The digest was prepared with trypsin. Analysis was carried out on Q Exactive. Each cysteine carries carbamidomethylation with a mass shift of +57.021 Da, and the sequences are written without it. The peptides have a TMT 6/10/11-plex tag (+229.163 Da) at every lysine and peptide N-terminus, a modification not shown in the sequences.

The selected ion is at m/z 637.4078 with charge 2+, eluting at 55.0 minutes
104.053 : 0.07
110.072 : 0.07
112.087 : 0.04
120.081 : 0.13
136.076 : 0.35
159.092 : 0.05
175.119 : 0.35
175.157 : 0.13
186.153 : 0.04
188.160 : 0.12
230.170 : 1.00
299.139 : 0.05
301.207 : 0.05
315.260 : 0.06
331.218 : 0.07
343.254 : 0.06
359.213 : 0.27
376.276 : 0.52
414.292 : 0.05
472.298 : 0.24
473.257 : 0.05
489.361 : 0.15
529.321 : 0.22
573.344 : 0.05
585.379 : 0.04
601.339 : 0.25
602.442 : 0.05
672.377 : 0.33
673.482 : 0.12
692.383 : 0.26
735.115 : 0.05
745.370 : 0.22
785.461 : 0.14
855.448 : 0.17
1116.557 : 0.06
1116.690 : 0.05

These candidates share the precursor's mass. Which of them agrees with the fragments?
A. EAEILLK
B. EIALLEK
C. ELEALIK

ELEALIK (C). The matched b and y ions number 6 for A, 3 for B and 9 for C.

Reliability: very high
Identified fragments: 376.28 is y1; 489.36 is y2; 602.44 is y3; 673.48 is y4; 359.21 is b1; 472.30 is b2; 601.34 is b3; 672.38 is b4; 785.46 is b5; 331.22 is a1; 573.34 is a3; 230.17 is cleaved tag